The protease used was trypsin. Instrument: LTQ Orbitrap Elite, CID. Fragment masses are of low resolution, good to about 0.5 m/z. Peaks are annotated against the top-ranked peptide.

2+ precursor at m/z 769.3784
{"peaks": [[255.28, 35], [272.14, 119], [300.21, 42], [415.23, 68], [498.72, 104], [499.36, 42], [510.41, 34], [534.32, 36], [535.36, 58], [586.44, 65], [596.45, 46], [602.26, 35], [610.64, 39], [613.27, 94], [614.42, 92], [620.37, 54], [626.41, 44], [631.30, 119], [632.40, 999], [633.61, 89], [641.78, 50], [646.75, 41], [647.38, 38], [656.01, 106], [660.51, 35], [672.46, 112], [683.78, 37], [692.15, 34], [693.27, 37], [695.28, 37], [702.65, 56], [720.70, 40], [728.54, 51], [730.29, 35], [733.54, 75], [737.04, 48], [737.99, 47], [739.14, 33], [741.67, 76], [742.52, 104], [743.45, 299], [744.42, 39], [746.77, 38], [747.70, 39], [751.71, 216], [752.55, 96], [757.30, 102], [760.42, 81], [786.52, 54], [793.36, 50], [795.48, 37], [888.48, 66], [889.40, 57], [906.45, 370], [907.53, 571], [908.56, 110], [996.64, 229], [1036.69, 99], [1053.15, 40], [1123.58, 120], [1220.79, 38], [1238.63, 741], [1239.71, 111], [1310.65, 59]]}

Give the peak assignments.
535.36 -> y5, 632.40 -> y6, 907.53 -> y8, 1036.69 -> y9, 1123.58 -> y10, 1238.63 -> y11, 300.21 -> b2, 415.23 -> b3, 631.30 -> b5, 906.45 -> b7, 742.52 -> y7-H2O, 743.45 -> y7-NH3, 613.27 -> b5-H2O, 888.48 -> b7-H2O, 272.14 -> a2, 744.42 -> y7-NH3 M+1, 908.56 -> y8 M+1, 1239.71 -> y11 M+1

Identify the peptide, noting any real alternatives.
1) WIDSEFQPSTLSK	near certain

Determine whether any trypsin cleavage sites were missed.
Missed cleavages: none.

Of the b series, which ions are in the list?
b2, b3, b5 and b7.